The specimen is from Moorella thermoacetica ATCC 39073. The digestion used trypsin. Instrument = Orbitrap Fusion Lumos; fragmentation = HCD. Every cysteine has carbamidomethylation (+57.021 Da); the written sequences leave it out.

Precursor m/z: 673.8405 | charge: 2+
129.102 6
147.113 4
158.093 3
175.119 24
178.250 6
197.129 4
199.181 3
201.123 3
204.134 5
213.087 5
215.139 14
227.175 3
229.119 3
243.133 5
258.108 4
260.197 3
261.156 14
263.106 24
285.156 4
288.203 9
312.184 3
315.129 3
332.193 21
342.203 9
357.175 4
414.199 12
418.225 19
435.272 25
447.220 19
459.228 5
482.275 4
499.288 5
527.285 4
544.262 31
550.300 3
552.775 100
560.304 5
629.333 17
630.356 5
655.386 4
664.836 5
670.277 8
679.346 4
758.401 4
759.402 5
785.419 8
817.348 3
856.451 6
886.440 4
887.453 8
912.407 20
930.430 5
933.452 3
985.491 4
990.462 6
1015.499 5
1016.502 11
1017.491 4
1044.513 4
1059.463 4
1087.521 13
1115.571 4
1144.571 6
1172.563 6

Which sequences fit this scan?
LEPGDREDFLR (99%)

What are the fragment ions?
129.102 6 unassigned
147.113 4 unassigned
158.093 3 y1-17
175.119 24 y1
178.250 6 unassigned
197.129 4 unassigned
199.181 3 unassigned
201.123 3 unassigned
204.134 5 unassigned
213.087 5 unassigned
215.139 14 a2
227.175 3 unassigned
229.119 3 unassigned
243.133 5 b2
258.108 4 unassigned
260.197 3 unassigned
261.156 14 unassigned
263.106 24 unassigned
285.156 4 unassigned
288.203 9 y2
312.184 3 unassigned
315.129 3 unassigned
332.193 21 unassigned
342.203 9 unassigned
357.175 4 unassigned
414.199 12 unassigned
418.225 19 y6^2
435.272 25 y3
447.220 19 unassigned
459.228 5 unassigned
482.275 4 unassigned
499.288 5 unassigned
527.285 4 unassigned
544.262 31 y9-17^2
550.300 3 y4
552.775 100 y9^2
560.304 5 unassigned
629.333 17 unassigned
630.356 5 unassigned
655.386 4 unassigned
664.836 5 precursor-18^2
670.277 8 internal-PGDRED
679.346 4 y5
758.401 4 unassigned
759.402 5 unassigned
785.419 8 unassigned
817.348 3 unassigned
856.451 6 unassigned
886.440 4 unassigned
887.453 8 unassigned
912.407 20 b8
930.430 5 unassigned
933.452 3 y7-17
985.491 4 unassigned
990.462 6 y8-17
1015.499 5 unassigned
1016.502 11 unassigned
1017.491 4 unassigned
1044.513 4 unassigned
1059.463 4 unassigned
1087.521 13 y9-17
1115.571 4 unassigned
1144.571 6 a10
1172.563 6 b10

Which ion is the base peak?
It is y9^2 at m/z 552.775: the last 9 residues (PGDREDFLR), charge 2+.